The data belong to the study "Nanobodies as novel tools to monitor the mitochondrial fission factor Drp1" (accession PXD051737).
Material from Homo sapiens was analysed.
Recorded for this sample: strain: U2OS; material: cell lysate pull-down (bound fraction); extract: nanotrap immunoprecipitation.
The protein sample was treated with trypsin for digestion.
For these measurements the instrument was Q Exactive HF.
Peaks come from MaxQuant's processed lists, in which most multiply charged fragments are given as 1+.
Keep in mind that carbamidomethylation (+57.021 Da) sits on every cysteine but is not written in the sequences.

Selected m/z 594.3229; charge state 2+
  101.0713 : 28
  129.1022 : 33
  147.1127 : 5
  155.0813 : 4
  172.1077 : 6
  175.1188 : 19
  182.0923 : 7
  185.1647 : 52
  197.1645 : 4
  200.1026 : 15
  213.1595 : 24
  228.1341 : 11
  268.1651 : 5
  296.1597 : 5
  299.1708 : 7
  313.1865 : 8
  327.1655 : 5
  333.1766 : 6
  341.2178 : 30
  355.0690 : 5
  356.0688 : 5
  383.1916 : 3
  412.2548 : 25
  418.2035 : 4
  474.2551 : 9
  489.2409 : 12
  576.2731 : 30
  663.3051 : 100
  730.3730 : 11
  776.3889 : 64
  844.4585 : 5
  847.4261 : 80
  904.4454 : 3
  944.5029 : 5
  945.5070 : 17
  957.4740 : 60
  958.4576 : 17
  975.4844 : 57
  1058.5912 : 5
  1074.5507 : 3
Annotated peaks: 101.0713 -> Q immonium, 172.1077 -> QA-CO internal, 175.1188 -> y1, 185.1647 -> a2, 200.1026 -> QA internal, 213.1595 -> b2, 228.1341 -> VQ internal, 299.1708 -> VQA internal, 313.1865 -> QAI internal, 341.2178 -> b3, 412.2548 -> b4, 418.2035 -> y3, 489.2409 -> y4, 576.2731 -> y5, 663.3051 -> y6, 776.3889 -> y7, 847.4261 -> y8, 957.4740 -> y9-H2O, 958.4576 -> y9-NH3, 975.4844 -> y9, 1074.5507 -> y10
Candidates, best first:
* IVQAISSAQDR, probability 99%
Modified residues: none; Formula: C49H86N16O18; Calculated monoisotopic mass: 1186.6306 Da; Mass error: +0.5 ppm; Taxon: Homo sapiens; Cleavage: one end was not made by the enzyme